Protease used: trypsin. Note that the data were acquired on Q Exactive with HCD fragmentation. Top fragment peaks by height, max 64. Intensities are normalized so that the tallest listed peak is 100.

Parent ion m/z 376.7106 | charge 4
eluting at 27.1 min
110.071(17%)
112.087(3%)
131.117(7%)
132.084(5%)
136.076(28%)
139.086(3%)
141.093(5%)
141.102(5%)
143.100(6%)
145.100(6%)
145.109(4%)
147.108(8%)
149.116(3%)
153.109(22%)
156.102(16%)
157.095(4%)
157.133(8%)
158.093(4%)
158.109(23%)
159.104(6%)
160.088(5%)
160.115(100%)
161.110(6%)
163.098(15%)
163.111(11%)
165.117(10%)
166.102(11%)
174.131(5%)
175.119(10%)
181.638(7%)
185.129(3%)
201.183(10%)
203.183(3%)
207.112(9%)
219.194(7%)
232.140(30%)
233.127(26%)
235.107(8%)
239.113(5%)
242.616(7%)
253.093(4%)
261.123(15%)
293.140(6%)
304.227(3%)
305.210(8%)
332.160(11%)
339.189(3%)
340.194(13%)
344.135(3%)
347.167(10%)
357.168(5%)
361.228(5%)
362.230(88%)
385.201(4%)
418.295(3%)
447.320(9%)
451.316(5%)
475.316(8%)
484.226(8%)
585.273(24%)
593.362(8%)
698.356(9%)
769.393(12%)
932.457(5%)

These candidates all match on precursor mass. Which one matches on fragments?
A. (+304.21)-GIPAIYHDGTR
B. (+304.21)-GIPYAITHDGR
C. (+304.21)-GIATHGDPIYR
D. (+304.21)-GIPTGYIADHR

B. The matched b and y ions number 6 for A, 13 for B, 3 for C and 4 for D.

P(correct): 0.99
Peak assignments:
362.230,b1
232.140,y2
136.076,imm. Y
585.273,y5
110.071,imm. H
769.393,y7
332.160,PYA internal
347.167,y3
175.119,y1
447.320,a2
698.356,y6
484.226,y4
305.210,tag ion
475.316,b2
242.616,y4++
293.140,y5++
932.457,y8
385.201,y7++
158.093,y1-NH3
112.087,imm. R-NH3